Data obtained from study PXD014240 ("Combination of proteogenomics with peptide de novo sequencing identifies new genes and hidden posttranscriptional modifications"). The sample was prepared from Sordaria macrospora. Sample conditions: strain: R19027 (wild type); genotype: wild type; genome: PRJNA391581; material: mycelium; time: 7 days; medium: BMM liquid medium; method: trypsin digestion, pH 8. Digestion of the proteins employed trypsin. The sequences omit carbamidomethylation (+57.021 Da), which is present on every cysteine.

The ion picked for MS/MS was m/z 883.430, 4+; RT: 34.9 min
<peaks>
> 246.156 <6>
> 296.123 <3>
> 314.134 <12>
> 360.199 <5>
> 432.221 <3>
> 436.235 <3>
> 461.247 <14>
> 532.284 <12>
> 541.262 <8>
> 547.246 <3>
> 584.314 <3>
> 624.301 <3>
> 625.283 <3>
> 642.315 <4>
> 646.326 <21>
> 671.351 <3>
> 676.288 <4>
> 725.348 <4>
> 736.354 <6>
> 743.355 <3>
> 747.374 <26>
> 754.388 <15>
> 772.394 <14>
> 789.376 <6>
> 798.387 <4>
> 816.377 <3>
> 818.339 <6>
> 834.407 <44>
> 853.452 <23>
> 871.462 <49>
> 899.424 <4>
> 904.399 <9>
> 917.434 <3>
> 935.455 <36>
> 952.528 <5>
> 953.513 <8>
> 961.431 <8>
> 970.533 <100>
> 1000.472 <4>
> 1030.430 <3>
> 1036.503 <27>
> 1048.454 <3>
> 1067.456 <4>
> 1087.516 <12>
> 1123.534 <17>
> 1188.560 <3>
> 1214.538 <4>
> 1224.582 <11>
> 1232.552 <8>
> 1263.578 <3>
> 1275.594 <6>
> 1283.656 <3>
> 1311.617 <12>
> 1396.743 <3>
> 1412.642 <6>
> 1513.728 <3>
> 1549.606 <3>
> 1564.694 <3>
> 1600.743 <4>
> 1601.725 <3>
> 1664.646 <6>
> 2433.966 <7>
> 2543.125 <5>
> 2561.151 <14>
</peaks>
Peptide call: KQQQASTVVPTDLNTTM(+15.99)ASTTSTSTTSTNATNAR 99%
Chemical formula: C140H240N44O60S
Calculated monoisotopic mass: 3529.6802 Da
Intensity explained: 77%
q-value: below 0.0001
Source protein: Uncharacterized protein (SMACR_04500, A0A8S8ZZI4)
Observed mass: 3529.691 Da
Residues the ladder does not order: K1-A5, T11-D12, N14-A18, S19-T21, A33-R34
Explained peaks: 246.16 = y2 | 296.12 = internal-PTD-H2O | 314.13 = internal-PTD | 360.20 = y3 | 436.24 = b8++ | 461.25 = y4 | 532.28 = y5 | 541.26 = internal-PTDLN | 584.31 = b5 | 646.33 = y6 | 671.35 = b6 | 747.37 = y7 | 754.39 = b7-H2O | 772.39 = b7 | 834.41 = y8 | 853.45 = b8-H2O | 871.46 = b8 | 935.46 = y9 | 952.53 = b9-H2O | 953.51 = b9-NH3 | 970.53 = b9 | 1036.50 = y10 | 1123.53 = y11 | 1224.58 = y12 | 1232.55 = y24++ | 1283.66 = b12 | 1311.62 = y13 | 1396.74 = b13 | 1600.74 = y16 | 2561.15 = y25